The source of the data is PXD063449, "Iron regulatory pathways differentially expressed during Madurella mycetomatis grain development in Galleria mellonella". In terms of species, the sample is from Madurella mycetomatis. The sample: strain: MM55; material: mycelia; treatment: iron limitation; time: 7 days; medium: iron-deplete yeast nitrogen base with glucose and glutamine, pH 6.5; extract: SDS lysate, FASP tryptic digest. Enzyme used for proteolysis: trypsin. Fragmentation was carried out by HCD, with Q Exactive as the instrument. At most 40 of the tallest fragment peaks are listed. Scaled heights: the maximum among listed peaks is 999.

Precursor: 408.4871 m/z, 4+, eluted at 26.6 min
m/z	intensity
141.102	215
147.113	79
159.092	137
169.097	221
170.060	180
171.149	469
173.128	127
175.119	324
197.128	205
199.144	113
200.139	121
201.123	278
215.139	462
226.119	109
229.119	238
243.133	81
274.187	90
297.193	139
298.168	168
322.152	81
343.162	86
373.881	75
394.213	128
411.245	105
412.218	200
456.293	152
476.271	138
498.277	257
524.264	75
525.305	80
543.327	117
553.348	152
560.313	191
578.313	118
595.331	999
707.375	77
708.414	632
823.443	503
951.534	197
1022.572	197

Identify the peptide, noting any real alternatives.
VVEIAPAKDLPSHVR (prob. 99%)

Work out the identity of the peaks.
141.102 (internal-AP-28) | 169.097 (internal-AP) | 171.149 (a2) | 175.119 (y1) | 199.144 (b2) | 200.139 (internal-AK) | 201.123 (internal-VE-28) | 215.139 (internal-EI-28) | 229.119 (internal-VE) | 243.133 (internal-EI) | 274.187 (y2) | 297.193 (internal-PAK) | 298.168 (y5^2) | 322.152 (internal-PSH) | 373.881 (y10^3) | 411.245 (y3) | 412.218 (internal-PAKD) | 476.271 (y8^2) | 498.277 (y4) | 525.305 (internal-PAKDL) | 560.313 (y10^2) | 595.331 (y5) | 708.414 (y6) | 823.443 (y7) | 951.534 (y8) | 1022.572 (y9)